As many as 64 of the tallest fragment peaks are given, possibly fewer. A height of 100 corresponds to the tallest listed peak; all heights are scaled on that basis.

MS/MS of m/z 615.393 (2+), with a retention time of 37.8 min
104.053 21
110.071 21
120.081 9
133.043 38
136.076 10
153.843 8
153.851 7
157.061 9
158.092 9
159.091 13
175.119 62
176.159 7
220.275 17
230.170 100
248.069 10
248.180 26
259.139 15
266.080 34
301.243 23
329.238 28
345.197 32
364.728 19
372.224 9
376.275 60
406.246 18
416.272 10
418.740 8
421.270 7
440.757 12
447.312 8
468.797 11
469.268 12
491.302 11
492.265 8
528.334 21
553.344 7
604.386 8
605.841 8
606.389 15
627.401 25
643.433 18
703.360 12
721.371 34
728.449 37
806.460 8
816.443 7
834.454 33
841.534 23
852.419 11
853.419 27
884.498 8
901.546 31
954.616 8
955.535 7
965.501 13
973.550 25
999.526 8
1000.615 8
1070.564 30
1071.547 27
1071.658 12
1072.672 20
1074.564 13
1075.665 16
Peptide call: [+229.1629]-VSAQILLTR - near certain
PTMs: a TMT 6/10/11-plex tag on the N-terminus
Protein match: Glutamate 5-kinase (proB, A0A6P1ZGX7)
Residues: 112-120
Observed mass: 1228.771 Da
Order not fixed by the main ion series: A3-I5
Marked peaks:
| m/z | ion |
|---|---|
| 158.09 | y(1)-NH3 |
| 175.12 | y(1) |
| 230.17 | whole tag |
| 259.14 | y(2)-NH3 |
| 301.24 | a(1) |
| 329.24 | b(1) |
| 372.22 | y(3)-NH3 |
| 416.27 | b(2) |
| 606.39 | parent-H2O 2+ |
| 728.45 | b(5) |
| 841.53 | b(6) |
| 901.55 | y(8) |
| 954.62 | b(7) |

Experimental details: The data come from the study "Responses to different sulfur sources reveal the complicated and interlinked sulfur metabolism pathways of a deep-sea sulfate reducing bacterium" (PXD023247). The sample was prepared from Oceanidesulfovibrio marinus. Sample details: run type: fraction series; strain: CS1; material: cells. The digesting enzyme was trypsin. Acquired on Q Exactive Plus with HCD.